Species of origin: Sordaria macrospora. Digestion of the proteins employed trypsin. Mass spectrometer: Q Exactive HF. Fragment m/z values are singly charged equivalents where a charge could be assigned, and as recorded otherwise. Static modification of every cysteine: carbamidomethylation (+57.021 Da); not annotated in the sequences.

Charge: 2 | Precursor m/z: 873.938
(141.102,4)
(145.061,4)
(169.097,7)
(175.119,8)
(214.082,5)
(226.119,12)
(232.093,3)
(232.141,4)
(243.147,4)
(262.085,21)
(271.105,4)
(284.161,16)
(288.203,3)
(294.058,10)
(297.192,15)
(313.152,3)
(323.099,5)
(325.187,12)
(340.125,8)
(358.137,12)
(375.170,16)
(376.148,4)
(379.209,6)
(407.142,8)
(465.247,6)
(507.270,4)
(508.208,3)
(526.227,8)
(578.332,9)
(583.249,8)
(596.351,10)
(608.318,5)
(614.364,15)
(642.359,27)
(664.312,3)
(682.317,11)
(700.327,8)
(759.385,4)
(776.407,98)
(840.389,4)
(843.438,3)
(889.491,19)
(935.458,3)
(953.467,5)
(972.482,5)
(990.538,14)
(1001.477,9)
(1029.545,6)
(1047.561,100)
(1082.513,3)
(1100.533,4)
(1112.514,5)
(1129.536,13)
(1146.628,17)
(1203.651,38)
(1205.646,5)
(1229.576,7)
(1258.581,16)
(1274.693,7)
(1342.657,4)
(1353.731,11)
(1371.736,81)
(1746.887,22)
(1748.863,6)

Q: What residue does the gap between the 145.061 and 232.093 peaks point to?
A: The two peaks differ by 87.032; this matches serine (S), residue mass 87.032.

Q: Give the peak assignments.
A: y10 at 1047.561; y7 at 776.407; y14 at 1371.736; y12 at 1203.651; p at 1746.887; y8 at 889.491; y11 at 1146.628; y9 at 990.538; int PAGV at 325.187; b5-18 at 358.137; int PAG at 226.119; b9-18 at 682.317; y14-18 at 1353.731; y1 at 175.119; b8-18 at 583.249; b9 at 700.327; b7-18 at 526.227; int PA at 169.097; y13 at 1274.693; y3 at 379.209; y10-18 at 1029.545; b12-18 at 953.467; y5 at 608.318; b3-18 at 214.082; int PA-28 at 141.102; y7-17 at 759.385; y2 at 232.141; b4-18 at 271.105; y4 at 507.270; b5 at 376.148; b11-18 at 840.389; b2 at 145.061; b3 at 232.093; int GSPA at 313.152

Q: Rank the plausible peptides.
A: SGSGSPAGVGTLPATQFGR
Confidence: firm, 99%

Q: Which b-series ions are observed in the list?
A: b2, b3, b5 and b9.